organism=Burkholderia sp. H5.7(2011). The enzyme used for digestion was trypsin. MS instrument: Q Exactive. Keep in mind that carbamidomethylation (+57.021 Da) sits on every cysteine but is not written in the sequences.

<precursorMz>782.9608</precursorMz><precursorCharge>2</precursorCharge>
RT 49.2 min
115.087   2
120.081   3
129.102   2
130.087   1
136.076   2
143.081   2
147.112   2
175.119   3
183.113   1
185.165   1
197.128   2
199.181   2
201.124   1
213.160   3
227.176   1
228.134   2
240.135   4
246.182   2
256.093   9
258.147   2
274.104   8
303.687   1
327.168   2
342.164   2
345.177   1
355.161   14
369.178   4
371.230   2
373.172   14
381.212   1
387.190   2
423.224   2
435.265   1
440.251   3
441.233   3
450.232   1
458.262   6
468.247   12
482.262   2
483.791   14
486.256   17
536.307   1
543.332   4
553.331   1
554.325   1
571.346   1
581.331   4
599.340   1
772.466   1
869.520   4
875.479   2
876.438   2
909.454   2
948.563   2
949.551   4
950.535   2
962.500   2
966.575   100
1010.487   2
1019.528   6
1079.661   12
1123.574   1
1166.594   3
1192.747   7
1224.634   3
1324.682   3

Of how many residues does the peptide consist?
15 residues.

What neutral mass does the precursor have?
M = (m/z − 1.00728) × 2 = 1563.907 Da.

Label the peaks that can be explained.
175.119 y1+ +R
772.466 y7+
869.520 y8+ +P
435.265 y8++
966.575 y9+ +P
483.791 y9++
1079.661 y10+ +I
1192.747 y11+ +L
274.104 b3+ +DGT
373.172 b4+ +V
486.256 b5+ +L
599.340 b6+ +I
948.563 y9-H2O+
949.551 y9-NH3+
256.093 b3-H2O+
355.161 b4-H2O+
468.247 b5-H2O+
581.331 b6-H2O+
345.177 a4+
458.262 a5+
571.346 a6+
183.113 int. TV-H2O
185.165 int. VL-CO
199.181 int. LI-CO
201.124 int. TV
213.160 int. VL
227.176 int. LI
228.134 int. LN
240.135 int. GTV-H2O
258.147 int. GTV
371.230 int. GTVL
381.212 int. PPSV

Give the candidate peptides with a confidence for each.
DGTVLIPPSVIALNR
Conf.: 99%
Lower-ranked matches: n/a

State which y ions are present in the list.
y1, y7, y8, y9, y10 and y11.

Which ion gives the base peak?
The peak at m/z 966.575 is the ion y9+, which here means the last 9 residues (PPSVIALNR), charge 1+.